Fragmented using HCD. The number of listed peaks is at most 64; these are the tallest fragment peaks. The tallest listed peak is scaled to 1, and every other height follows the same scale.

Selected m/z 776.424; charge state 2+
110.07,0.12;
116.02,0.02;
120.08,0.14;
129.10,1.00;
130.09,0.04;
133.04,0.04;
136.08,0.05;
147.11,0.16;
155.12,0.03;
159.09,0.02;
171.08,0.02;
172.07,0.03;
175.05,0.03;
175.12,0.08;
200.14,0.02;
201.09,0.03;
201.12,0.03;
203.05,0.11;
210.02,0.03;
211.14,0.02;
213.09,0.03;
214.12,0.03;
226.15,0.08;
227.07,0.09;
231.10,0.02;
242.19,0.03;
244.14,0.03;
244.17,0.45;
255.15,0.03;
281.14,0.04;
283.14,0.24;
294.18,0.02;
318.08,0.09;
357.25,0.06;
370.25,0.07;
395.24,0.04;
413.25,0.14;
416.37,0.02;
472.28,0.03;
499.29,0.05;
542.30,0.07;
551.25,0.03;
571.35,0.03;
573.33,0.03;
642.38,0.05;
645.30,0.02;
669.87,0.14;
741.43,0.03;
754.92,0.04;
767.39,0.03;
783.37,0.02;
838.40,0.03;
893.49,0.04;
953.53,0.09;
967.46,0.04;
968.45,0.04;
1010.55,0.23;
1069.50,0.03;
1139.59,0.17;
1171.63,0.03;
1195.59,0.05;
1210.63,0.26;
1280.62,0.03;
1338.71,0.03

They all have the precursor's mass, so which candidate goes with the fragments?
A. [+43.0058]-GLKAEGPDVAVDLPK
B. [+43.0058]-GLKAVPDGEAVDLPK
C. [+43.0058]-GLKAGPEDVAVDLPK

Choice A ([+43.0058]-GLKAEGPDVAVDLPK).

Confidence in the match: 0.99
What each peak is: 147.11: y1, 244.17: y2, 357.25: y3, 472.28: y4, 571.35: y5, 642.38: y6, 953.53: y9, 1010.55: y10, 1139.59: y11, 1210.63: y12, 1338.71: y13, 669.87: y13++, 214.12: b2, 413.25: b4, 542.30: b5, 1195.59: b12, 129.10: y1-H2O, 130.09: y1-NH3, 226.15: y2-H2O, 395.24: b4-H2O